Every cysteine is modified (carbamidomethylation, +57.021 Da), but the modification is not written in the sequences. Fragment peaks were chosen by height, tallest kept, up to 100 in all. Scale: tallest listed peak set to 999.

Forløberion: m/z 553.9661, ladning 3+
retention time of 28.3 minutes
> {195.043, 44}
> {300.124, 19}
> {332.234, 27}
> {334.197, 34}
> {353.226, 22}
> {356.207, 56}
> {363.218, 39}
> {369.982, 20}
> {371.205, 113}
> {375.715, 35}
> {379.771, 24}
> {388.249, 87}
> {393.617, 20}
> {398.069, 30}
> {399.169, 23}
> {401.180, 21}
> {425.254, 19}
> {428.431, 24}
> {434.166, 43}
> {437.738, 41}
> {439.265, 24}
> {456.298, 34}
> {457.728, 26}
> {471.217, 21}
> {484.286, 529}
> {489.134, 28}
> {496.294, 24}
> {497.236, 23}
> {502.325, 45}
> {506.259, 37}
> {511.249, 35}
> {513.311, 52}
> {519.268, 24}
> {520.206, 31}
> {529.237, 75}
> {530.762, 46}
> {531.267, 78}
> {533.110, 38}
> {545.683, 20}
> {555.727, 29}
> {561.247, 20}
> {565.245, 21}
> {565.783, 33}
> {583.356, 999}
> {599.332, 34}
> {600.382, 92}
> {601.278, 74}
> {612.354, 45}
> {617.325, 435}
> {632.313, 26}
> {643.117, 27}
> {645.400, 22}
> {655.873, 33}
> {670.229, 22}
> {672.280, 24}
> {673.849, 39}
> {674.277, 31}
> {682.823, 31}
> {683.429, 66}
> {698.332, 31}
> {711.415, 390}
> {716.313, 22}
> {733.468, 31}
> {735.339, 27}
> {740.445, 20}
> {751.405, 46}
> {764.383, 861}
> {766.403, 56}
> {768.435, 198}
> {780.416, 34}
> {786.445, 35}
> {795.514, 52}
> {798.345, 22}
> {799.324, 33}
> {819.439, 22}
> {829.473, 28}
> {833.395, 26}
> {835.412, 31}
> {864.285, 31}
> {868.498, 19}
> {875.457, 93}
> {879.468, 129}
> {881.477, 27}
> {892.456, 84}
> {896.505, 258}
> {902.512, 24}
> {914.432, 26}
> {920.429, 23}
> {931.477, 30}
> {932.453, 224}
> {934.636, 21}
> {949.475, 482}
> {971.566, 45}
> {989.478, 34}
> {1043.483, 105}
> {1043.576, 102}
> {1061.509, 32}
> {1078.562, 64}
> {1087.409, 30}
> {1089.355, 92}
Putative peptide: VRDIVQGQFDNGLAK (very high, 99%)
Mass error: +1.5 ppm
Backbone bonds with an ion: 8 of 14
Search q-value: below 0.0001
Source protein: Outer membrane protein TolC (SAMN05444388_101684, A0A1M5H402)
Species: Flavobacterium johnsoniae
Peak identities: 356.207 b_6^2 | 371.205 b_3 | 375.715 b_7-H2O^2 | 388.249 y_4 | 434.166 FDNG internal | 484.286 b_4 | 530.762 y_10-NH3^2 | 583.356 b_5 | 617.325 y_6 | 711.415 b_6 | 740.445 a_7 | 751.405 b_7-NH3 | 764.383 y_7 | 768.435 b_7 | 868.498 a_8 | 879.468 b_8-NH3 | 892.456 y_8 | 896.505 b_8 | 931.477 y_9-H2O | 932.453 y_9-NH3 | 949.475 y_9 | 1043.576 b_9

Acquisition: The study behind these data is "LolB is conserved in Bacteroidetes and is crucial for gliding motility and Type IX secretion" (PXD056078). Derived from Flavobacterium johnsoniae. enzyme=trypsin. The spectra were recorded on timsTOF Pro.